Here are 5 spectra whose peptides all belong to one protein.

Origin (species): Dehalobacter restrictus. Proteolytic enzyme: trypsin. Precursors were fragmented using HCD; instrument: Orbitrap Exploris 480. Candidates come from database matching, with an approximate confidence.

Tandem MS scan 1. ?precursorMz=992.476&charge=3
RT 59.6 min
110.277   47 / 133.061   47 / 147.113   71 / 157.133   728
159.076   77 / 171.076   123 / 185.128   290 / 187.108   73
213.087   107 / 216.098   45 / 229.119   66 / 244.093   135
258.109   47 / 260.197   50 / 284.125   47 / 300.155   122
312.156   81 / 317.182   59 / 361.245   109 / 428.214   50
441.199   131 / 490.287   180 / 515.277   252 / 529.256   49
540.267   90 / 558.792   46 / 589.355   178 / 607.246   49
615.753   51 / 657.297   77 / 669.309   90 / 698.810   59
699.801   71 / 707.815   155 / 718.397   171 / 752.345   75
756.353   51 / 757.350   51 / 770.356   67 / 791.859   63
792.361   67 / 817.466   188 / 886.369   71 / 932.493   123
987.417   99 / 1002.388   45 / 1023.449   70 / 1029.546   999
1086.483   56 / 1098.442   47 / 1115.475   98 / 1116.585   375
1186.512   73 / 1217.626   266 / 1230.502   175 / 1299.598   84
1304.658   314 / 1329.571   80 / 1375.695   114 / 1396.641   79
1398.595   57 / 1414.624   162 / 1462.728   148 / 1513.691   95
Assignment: AIDQTNDGAHYLDVSASTSPDVEVETLK - 99%
Peaks accounted for: 147.113 (y1) | 260.197 (y2) | 361.245 (y3) | 490.287 (y4) | 589.355 (y5) | 718.397 (y6) | 817.466 (y7) | 932.493 (y8) | 1029.546 (y9) | 515.277 (y9^2) | 1116.585 (y10) | 558.792 (y10^2) | 1217.626 (y11) | 1304.658 (y12) | 1375.695 (y13) | 1462.728 (y14) | 185.128 (b2) | 300.155 (b3) | 428.214 (b4) | 529.256 (b5) | 1023.449 (b10) | 1186.512 (b11) | 1299.598 (b12) | 1414.624 (b13) | 707.815 (b13^2) | 1513.691 (b14) | 757.350 (b14^2) | 698.810 (b13-H2O^2) | 791.859 (b15-H2O^2) | 157.133 (a2) | 159.076 (internal SA) | 187.108 (internal VS) | 213.087 (internal PD) | 216.098 (internal TN) | 229.119 (internal ID) | 244.093 (internal DQ) | 312.156 (internal PDV) | 441.199 (internal PDVE) | 540.267 (internal PDVEV) | 669.309 (internal PDVEVE) | 792.361 (b15-H2O^2 13C)

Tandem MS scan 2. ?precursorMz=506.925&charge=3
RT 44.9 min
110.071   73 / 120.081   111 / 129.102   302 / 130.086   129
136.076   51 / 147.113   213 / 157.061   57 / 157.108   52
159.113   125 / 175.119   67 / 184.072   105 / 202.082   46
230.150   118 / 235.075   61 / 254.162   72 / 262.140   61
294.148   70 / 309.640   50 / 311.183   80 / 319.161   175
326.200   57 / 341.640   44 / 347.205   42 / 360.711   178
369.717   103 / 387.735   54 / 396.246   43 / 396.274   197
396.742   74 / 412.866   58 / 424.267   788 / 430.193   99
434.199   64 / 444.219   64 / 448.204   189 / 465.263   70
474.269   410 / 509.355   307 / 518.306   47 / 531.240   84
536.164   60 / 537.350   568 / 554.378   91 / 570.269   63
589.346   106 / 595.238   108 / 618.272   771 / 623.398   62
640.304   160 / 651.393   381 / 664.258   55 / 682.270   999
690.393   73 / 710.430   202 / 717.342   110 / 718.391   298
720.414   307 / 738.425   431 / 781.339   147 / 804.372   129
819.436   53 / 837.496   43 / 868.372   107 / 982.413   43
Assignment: RPGLINSVSM[+15.9949]EGDK - 99%
Peaks accounted for: 147.113 (y1) | 262.140 (y2) | 319.161 (y3) | 448.204 (y4) | 595.238 (y5) | 682.270 (y6) | 341.640 (y6^2) | 781.339 (y7) | 868.372 (y8) | 982.413 (y9) | 254.162 (b2) | 311.183 (b3) | 424.267 (b4) | 537.350 (b5) | 651.393 (b6) | 326.200 (b6^2) | 738.425 (b7) | 369.717 (b7^2) | 837.496 (b8) | 129.102 (y1-H2O) | 130.086 (y1-NH3) | 430.193 (y4-H2O) | 531.240 (y5-CH4SO) | 618.272 (y6-CH4SO) | 664.258 (y6-H2O) | 309.640 (y6-CH4SO^2) | 717.342 (y7-CH4SO) | 804.372 (y8-CH4SO) | 720.414 (b7-H2O) | 360.711 (b7-H2O^2) | 396.274 (a4) | 509.355 (a5) | 623.398 (a6) | 710.430 (a7) | 184.072 (internal NS-H2O) | 202.082 (internal NS) | 235.075 (internal SM[+15.9949])

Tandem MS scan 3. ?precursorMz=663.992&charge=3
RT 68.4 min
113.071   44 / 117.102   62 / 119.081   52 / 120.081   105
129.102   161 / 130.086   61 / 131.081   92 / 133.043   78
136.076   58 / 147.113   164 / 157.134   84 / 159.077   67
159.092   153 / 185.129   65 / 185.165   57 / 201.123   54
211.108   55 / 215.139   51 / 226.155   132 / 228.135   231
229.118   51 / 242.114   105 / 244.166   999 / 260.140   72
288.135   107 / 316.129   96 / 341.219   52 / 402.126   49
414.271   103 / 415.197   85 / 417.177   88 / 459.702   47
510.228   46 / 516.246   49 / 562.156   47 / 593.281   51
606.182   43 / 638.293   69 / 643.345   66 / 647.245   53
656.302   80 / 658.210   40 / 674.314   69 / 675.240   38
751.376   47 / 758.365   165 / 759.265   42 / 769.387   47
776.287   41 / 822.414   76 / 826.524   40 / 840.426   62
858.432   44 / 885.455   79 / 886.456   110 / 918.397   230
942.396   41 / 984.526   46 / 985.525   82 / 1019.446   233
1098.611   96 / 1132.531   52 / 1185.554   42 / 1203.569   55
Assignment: GTTWEVIALTC[+57.0215]DNDGIPK - 99%
Peaks accounted for: 147.113 (y1) | 244.166 (y2) | 414.271 (y4) | 643.345 (y6) | 758.365 (y7) | 918.397 (y8) | 459.702 (y8^2) | 1019.446 (y9) | 510.228 (y9^2) | 1132.531 (y10) | 1203.569 (y11) | 159.077 (b2) | 674.314 (b6) | 858.432 (b8) | 129.102 (y1-H2O) | 130.086 (y1-NH3) | 226.155 (y2-H2O) | 1185.554 (y11-H2O) | 593.281 (y11-H2O^2) | 242.114 (b3-H2O) | 656.302 (b6-H2O) | 769.387 (b7-H2O) | 840.426 (b8-H2O) | 131.081 (a2) | 157.134 (internal IA-CO) | 185.129 (internal IA) | 201.123 (internal EV-CO) | 211.108 (internal EV-H2O) | 215.139 (internal LT) | 229.118 (internal EV) | 260.140 (internal TW-CO) | 288.135 (internal TW) | 316.129 (internal WE) | 402.126 (internal DNDG) | 415.197 (internal WEV) | 417.177 (internal TWE) | 516.246 (internal TWEV) | 133.043 (C(cam) immonium) | 159.092 (W immonium)

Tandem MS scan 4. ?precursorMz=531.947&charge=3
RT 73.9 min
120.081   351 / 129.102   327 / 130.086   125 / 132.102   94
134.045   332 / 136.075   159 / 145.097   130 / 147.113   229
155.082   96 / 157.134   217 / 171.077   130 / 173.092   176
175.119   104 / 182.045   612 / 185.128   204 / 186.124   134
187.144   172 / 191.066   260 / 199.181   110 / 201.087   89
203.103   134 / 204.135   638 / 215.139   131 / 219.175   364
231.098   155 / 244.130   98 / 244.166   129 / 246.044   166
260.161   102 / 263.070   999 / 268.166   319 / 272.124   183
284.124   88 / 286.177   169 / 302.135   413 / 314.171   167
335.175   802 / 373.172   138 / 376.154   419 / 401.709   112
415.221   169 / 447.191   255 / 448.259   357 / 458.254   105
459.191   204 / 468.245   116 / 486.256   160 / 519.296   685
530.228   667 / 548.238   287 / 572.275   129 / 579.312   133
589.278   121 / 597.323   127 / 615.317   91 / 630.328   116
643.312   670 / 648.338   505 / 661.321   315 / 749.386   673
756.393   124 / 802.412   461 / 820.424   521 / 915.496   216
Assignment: DM[+15.9949]IATLLATEALMGK - 99%
Peaks accounted for: 147.113 (y1) | 204.135 (y2) | 335.175 (y3) | 448.259 (y4) | 519.296 (y5) | 648.338 (y6) | 749.386 (y7) | 820.424 (y8) | 263.070 (b2) | 376.154 (b3) | 447.191 (b4) | 548.238 (b5) | 661.321 (b6) | 129.102 (y1-H2O) | 130.086 (y1-NH3) | 186.124 (y2-H2O) | 630.328 (y6-H2O) | 802.412 (y8-H2O) | 401.709 (y8-H2O^2) | 915.496 (y9-H2O) | 458.254 (y9-H2O^2) | 530.228 (b5-H2O) | 597.323 (b6-CH4SO) | 643.312 (b6-H2O) | 756.393 (b7-H2O) | 145.097 (internal AT-CO) | 155.082 (internal AT-H2O) | 157.134 (internal IA-CO) | 173.092 (internal AT) | 185.128 (internal IA) | 187.144 (internal TL-CO) | 201.087 (internal EA) | 203.103 (internal TE-CO) | 215.139 (internal TL) | 231.098 (internal TE) | 268.166 (internal IAT-H2O) | 284.124 (internal ATE-H2O) | 286.177 (internal IAT) | 302.135 (internal ATE) | 314.171 (internal EAL) | 373.172 (internal ATEA) | 415.221 (internal LATE)

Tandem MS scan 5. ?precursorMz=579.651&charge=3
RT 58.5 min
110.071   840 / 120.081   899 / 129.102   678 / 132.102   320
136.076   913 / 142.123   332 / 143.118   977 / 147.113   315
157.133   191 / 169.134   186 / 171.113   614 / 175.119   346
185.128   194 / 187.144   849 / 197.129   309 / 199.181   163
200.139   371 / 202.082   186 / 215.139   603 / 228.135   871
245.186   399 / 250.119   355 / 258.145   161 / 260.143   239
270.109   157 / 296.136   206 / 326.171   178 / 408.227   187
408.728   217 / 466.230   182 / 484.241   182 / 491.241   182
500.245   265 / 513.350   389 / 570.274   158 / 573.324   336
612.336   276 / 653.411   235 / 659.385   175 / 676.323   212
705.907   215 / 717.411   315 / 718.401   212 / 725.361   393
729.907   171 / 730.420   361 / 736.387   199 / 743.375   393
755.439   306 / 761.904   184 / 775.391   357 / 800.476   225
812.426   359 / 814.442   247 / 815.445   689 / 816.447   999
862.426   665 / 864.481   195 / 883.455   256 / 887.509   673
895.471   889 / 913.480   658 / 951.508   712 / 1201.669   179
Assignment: ITSGLSNISFGM[+15.9949]PLRK - 99%
Peaks accounted for: 147.113 (y1) | 513.350 (y4) | 717.411 (y6) | 864.481 (y7) | 951.508 (y8) | 718.401 (y13^2) | 761.904 (y14^2) | 812.426 (y15^2) | 215.139 (b2) | 129.102 (y1-H2O) | 200.139 (y3-NH3^2) | 653.411 (y6-CH4SO) | 800.476 (y7-CH4SO) | 887.509 (y8-CH4SO) | 1201.669 (y11-CH4SO) | 729.907 (y14-CH4SO^2) | 197.129 (b2-H2O) | 187.144 (a2) | 258.145 (internal SGL) | 120.081 (F immonium)

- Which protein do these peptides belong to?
  Methyltetrahydrofolate cobalamin methyltransferase (GQ588_00950, A0A857DDM9).

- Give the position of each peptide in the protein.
  AIDQTNDGAHYLDVSASTSPDVEVETLK (31-58), RPGLINSVSMEGDK (91-104), GTTWEVIALTCDNDGIPK (114-131), ITSGLSNISFGMPLRK (192-207), DMIATLLATEALMGK (233-247).

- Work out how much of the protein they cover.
  covered=91; length=267 residues; coverage=34%